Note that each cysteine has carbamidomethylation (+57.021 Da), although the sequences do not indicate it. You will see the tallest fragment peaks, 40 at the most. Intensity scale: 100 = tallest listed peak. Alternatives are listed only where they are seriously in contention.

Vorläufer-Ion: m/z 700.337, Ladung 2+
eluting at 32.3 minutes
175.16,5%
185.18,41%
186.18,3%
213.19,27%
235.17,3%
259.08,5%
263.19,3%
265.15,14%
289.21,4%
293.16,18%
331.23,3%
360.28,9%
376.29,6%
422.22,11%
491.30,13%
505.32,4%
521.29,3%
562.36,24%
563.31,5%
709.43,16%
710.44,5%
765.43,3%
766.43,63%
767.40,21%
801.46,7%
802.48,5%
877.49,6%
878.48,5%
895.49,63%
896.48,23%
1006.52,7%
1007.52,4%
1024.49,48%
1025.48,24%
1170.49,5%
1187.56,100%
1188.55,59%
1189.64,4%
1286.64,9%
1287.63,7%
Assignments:
y1	175.16
y2	289.21
y3	360.28
y4	491.30
y5	562.36
y6	709.43
y7	766.43
y8	895.49
y9	1024.49
y10	1187.56
y11	1286.64
b2	213.19
b3	376.29
b4	505.32
y8-H2O	877.49
y9-H2O	1006.52
y10-NH3	1170.49
a2	185.18
y5 iso1	563.31
y6 iso1	710.44
y7 iso1	767.40
y8 iso1	896.48
y9 iso1	1025.48
y10 iso1	1188.55
y11 iso1	1287.63
Assignment: IVYEEGFAMANR (99%)
Elemental formula: C62H94N16O19S
Calculated monoisotopic mass: 1398.6602 Da
Backbone bonds with an ion: 11 of 11
Neutral mass: 1398.659 Da

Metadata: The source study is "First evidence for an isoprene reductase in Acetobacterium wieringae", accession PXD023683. Experimental condition: organism: enrichment culture (Acetobacterium wieringae and Comamonas sp.); material: cells; medium: H2/bicarbonate minimal medium; treatment: isoprene; time: 10 days. Proteolytic enzyme: trypsin. Fragment spectra were generated by HCD and measured on Orbitrap Fusion Lumos. Low-resolution MS/MS; allow 0.5 m/z on fragment masses.